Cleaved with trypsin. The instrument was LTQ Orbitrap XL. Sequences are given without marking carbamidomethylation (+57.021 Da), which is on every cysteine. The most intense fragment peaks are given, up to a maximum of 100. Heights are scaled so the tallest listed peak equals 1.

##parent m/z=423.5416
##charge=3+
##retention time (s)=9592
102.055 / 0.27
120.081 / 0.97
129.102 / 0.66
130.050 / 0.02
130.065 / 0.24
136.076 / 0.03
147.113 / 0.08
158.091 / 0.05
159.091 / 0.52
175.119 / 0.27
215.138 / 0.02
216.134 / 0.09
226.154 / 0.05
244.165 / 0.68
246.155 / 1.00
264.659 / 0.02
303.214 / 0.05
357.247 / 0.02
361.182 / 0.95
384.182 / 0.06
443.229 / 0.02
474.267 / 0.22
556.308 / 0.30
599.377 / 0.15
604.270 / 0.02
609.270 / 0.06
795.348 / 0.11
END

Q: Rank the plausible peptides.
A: SKFMDWIDAR, confident, 99%

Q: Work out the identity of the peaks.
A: 120.081 -> Imm-F; 158.091 -> y(1)-17; 159.091 -> Imm-W; 175.119 -> y(1); 216.134 -> b(2); 246.155 -> y(2); 361.182 -> y(3); 474.267 -> y(4); 609.270 -> b(5); 795.348 -> b(6)

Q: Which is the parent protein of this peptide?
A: Cytochrome b (petB, Q88N94), residues 2 to 11.

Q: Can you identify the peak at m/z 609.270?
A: You are looking at b(5) at m/z 609.270, which corresponds to the first 5 residues (SKFMD), charge 1+.